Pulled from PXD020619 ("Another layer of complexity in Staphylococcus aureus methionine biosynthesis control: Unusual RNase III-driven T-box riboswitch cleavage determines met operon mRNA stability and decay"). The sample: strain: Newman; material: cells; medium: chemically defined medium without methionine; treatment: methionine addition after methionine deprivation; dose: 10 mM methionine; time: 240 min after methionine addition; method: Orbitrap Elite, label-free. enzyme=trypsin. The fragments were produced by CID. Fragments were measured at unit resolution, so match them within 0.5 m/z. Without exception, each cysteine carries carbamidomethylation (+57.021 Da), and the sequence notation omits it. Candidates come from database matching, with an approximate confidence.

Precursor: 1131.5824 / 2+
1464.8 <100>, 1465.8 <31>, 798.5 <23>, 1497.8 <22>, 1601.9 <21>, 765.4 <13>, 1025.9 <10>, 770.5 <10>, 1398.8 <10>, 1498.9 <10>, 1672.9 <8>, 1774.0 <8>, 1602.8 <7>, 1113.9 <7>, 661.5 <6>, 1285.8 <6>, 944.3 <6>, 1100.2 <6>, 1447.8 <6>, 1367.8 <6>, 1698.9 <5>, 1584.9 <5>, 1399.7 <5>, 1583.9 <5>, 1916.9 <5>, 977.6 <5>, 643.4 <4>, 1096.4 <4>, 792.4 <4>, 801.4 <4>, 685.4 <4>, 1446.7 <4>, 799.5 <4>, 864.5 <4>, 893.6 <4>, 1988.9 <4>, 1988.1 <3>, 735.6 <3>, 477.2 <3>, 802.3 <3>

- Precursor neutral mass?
  The expression (m/z − 1.00728) × 2 evaluates to 2261.150 Da.

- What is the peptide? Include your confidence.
  1) VLYITAHPFNELVSNSMAAGK (prob. 99%)

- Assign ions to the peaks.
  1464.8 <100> y14, 1465.8 <31> y14 M+1, 798.5 <23> b7, 1497.8 <22> b13, 1601.9 <21> y15, 765.4 <13> y8, 1025.9 <10> y19 2+, 770.5 <10> a7, 1398.8 <10> b12, 1498.9 <10> b13 M+1, 1672.9 <8> y16, 1774.0 <8> y17, 1602.8 <7> y15 M+1, 1113.9 <7> unassigned, 661.5 <6> b6, 1285.8 <6> b11, 944.3 <6> y18 2+, 1100.2 <6> unassigned, 1447.8 <6> y14-NH3, 1367.8 <6> y13, 1698.9 <5> b15, 1584.9 <5> b14, 1399.7 <5> b12 M+1, 1583.9 <5> y15-H2O, 1916.9 <5> b17, 977.6 <5> y10, 643.4 <4> b6-H2O, 1096.4 <4> unassigned, 792.4 <4> y15-H2O 2+, 801.4 <4> y15 2+, 685.4 <4> unassigned, 1446.7 <4> y14-H2O, 799.5 <4> b7 M+1, 864.5 <4> y9, 893.6 <4> b16 2+, 1988.9 <4> b18 M+1, 1988.1 <3> b18, 735.6 <3> unassigned, 477.2 <3> y5, 802.3 <3> unassigned

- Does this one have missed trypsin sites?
  It has none.

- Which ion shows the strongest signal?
  The m/z 1464.8 peak is y14, meaning the last 14 residues (PFNELVSNSMAAGK), charge 1+.